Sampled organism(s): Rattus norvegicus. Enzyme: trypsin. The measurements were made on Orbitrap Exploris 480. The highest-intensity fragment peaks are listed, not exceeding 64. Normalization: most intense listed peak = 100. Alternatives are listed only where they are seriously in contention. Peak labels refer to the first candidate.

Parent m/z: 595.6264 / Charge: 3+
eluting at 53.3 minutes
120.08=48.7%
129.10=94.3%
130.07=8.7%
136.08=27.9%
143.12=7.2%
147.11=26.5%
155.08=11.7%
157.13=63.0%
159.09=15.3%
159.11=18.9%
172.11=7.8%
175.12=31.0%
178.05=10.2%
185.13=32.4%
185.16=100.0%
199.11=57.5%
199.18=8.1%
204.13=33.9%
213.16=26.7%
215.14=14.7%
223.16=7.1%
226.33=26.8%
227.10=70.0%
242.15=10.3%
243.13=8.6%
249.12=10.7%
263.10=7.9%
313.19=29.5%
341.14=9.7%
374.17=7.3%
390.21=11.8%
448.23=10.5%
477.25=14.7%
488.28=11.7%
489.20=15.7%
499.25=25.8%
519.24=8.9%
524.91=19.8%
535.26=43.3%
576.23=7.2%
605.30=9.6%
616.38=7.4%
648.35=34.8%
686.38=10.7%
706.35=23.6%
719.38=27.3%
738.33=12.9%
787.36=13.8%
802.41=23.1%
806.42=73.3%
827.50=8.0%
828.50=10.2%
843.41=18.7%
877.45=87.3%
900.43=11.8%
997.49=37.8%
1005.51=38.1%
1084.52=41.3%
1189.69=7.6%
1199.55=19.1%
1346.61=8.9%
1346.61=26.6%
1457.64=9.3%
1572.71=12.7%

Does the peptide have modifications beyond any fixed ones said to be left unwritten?
No, none to report.

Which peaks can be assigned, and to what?
185.16 a2+
129.10 y1-H2O+
120.08 immonium F
1084.52 y10+
997.49 y9+
204.13 y2+
213.16 b2+
1346.61 y12+
147.11 y1+
499.25 y9++
706.35 y6+
524.91 y14+++
1199.55 y11+
843.41 y7+
489.20 internal PEFD
159.09 immonium W
477.25 y4+
738.33 y13++
1572.71 y14+
900.43 y8+
390.21 y3+
605.30 y5+
1457.64 y13-H2O+
374.17 internal PEF
576.23 internal PEFDS

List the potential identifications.
1) VIPEFDSPGHTQSWGK, 99%